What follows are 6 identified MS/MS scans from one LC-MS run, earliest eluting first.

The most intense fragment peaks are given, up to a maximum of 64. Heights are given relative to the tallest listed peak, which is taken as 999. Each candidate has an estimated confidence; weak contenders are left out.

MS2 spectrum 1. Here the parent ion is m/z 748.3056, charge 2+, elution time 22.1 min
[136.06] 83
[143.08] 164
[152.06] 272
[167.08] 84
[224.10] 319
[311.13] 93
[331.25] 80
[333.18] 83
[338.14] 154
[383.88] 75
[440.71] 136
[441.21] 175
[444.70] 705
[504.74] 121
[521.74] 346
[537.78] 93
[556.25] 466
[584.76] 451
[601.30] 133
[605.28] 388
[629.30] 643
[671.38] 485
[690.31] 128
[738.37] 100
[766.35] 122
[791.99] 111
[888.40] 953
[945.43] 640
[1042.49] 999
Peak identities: b2 143.08 | y3 333.18 | y10^2 444.70 | y12^2 521.74 | y13-H3PO4^2 556.25 | y14-H3PO4^2 584.76 | y7 605.28 | y10 888.40 | y11 945.43 | y12 1042.49
Proposed sequence: AASGS(ph)PGPGEGSAGGEK - 90%
Mass error: -1.4 ppm
Taxon: Homo sapiens
Observed mass: 1494.597 Da
Order taken from the database: S3-S5, P8-E10, G11-G14, G15-K17

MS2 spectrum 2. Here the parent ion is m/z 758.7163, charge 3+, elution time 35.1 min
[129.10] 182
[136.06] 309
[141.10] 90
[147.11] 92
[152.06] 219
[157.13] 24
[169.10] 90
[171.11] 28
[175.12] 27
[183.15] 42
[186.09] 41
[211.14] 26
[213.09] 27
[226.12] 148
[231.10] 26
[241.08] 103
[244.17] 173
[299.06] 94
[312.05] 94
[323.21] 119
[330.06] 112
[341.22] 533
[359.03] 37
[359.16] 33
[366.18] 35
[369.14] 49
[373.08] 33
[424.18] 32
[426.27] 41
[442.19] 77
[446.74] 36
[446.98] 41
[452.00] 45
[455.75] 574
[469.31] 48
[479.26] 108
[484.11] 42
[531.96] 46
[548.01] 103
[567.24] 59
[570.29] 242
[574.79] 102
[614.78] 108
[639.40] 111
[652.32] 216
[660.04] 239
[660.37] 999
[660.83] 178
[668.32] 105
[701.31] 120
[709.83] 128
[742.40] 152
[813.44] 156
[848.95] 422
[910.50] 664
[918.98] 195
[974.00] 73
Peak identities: y1-H2O 129.10 | y1 147.11 | y3^2 171.11 | a2 183.15 | b2 211.14 | internal PAG 226.12 | y2 244.17 | y3-H2O 323.21 | y3 341.22 | internal PAGSE 442.19 | y9-H2O^2 446.74 | y9^2 455.75 | y4 469.31 | b5-H3PO4 479.26 | internal PAGSEK 570.29 | y7 742.40 | y8 813.44 | y16^2 848.95 | y9 910.50 | y18-H3PO4^2 918.98
Proposed sequence: LPQAS(ph)PRPYSSVPAGSEKPPK at M+1 - 98%
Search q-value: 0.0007
Taxon: Homo sapiens
Observed mass: 2273.127 Da (M+1 peak)
Order taken from the database: L1-P2, Q3-S5, P6-V12, G15-E17

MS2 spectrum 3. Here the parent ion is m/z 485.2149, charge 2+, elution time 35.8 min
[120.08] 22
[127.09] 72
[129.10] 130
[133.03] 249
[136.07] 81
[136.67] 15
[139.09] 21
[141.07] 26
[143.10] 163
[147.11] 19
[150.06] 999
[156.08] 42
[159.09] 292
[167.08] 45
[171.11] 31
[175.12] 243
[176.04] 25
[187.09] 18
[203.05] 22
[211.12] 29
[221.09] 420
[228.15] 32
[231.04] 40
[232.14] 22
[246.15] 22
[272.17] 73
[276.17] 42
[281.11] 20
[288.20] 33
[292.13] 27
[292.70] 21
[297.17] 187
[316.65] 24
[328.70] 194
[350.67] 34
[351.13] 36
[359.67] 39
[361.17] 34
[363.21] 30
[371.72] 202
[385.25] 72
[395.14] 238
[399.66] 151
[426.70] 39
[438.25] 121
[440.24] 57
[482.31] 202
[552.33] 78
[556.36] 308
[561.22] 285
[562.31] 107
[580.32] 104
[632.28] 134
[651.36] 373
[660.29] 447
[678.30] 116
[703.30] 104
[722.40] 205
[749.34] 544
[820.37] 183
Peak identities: y1 150.06 | internal VA 171.11 | b2-NH3 211.12 | y2 221.09 | b2 228.15 | b5-H2O^2 281.11 | y3 292.13 | b3-H3PO4 297.17 | b3 395.14 | b5-H2O 561.22 | b6-H3PO4 580.32 | b7-H3PO4 651.36 | b6-H2O 660.29 | b6 678.30 | b8-H3PO4 722.40 | b7 749.34 | b8 820.37
Proposed sequence: ARS(ph)PSVAAM - 99%
Mass error: +0.2 ppm
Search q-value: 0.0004
Taxon: Homo sapiens
Observed mass: 968.415 Da
Order taken from the database: A1-R2, P4-V6

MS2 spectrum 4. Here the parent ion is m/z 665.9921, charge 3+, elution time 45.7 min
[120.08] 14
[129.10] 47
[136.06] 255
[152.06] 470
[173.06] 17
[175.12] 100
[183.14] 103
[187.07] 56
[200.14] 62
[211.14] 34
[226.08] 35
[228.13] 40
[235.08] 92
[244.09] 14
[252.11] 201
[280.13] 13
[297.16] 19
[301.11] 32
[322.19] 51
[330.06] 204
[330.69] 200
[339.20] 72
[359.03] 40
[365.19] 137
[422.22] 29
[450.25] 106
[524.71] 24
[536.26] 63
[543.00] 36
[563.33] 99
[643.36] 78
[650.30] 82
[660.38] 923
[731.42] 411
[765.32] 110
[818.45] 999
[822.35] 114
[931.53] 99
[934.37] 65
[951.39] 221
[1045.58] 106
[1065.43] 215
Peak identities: F immonium 120.08 | internal DG 173.06 | y1 175.12 | internal GE 187.07 | internal NL-CO 200.14 | internal PL 211.14 | internal EN-H2O 226.08 | internal NL 228.13 | b2-NH3 235.08 | internal EN 244.09 | b2 252.11 | internal GEN 301.11 | y2 322.19 | y5^2 330.69 | internal PLQ 339.20 | b3 365.19 | b4 422.22 | y3 450.25 | b10-NH3^2 524.71 | b5 536.26 | y4 563.33 | y5-NH3 643.36 | b6 650.30 | y5 660.38 | y6 731.42 | b7 765.32 | y7 818.45 | b8 822.35 | y8 931.53 | b9-NH3 934.37 | b9 951.39 | y9 1045.58 | b10 1065.43
Proposed sequence: NHLGNNDGENLSAPLQFR - 99%
Mass error: -0.7 ppm
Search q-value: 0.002
Taxon: Homo sapiens
Observed mass: 1994.954 Da
Order taken from the database: N1-H2

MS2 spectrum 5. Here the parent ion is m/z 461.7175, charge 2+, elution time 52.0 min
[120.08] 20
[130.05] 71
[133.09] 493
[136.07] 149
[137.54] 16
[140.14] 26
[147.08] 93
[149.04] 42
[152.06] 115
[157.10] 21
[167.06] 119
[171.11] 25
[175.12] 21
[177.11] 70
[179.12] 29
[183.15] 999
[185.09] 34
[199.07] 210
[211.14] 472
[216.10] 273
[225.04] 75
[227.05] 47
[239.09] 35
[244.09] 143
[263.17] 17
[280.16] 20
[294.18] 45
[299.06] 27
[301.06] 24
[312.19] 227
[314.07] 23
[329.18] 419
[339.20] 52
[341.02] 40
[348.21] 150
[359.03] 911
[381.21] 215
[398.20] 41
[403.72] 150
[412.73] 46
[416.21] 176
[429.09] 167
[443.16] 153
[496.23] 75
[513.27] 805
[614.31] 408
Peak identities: y1-NH3 130.05 | y1 147.08 | internal PS-CO 157.10 | a2 183.15 | internal PS 185.09 | b2 211.14 | y2-H3PO4 216.10 | b3-H2O 294.18 | b3 312.19 | y2 314.07 | y3-H3PO4 329.18 | precursor-H3PO4^2 412.73 | y4-H3PO4 416.21 | y5-H3PO4 513.27 | y6-H3PO4 614.31
Proposed sequence: PLTPSLS(ph)Q - 98%
Mass error: -0.5 ppm
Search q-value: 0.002
Taxon: Homo sapiens
Observed mass: 921.420 Da
Order taken from the database: P1-L2, P4-L6

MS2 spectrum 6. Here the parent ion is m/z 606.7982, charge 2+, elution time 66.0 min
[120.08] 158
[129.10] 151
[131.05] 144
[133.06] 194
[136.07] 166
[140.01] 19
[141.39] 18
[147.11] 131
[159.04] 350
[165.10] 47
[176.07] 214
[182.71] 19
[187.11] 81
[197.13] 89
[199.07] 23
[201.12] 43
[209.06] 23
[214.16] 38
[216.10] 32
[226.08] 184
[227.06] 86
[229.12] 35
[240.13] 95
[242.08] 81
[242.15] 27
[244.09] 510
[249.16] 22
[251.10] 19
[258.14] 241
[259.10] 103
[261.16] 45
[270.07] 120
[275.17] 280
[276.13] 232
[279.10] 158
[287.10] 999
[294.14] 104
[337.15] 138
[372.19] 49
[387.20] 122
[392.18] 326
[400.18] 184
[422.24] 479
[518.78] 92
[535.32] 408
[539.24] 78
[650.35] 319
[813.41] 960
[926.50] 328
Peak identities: F immonium 120.08 | y1-H2O 129.10 | a1 131.05 | Y immonium 136.07 | y1 147.11 | b1 159.04 | internal DI-CO 201.12 | internal QI-CO 214.16 | internal DI 229.12 | internal QI 242.15 | internal YD-CO 251.10 | y2-NH3 258.14 | a2 259.10 | internal IF 261.16 | b2-NH3 270.07 | y2 275.17 | internal FQ 276.13 | internal YD 279.10 | b2 287.10 | a3 372.19 | internal IYD 392.18 | b3 400.18 | y3 422.24 | y8-H2O^2 518.78 | y4 535.32 | internal YDIF 539.24 | y5 650.35 | y6 813.41 | y7 926.50
Proposed sequence: (carb)-DQIYDIFQK - 90%
Mass error: -0.3 ppm
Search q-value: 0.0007
Taxon: Homo sapiens
Observed mass: 1211.582 Da
Order taken from the database: none

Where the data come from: Species: Homo sapiens. Recorded for this sample: material: cancer cell line. Digested with trypsin. Source instrument: Q Exactive Plus.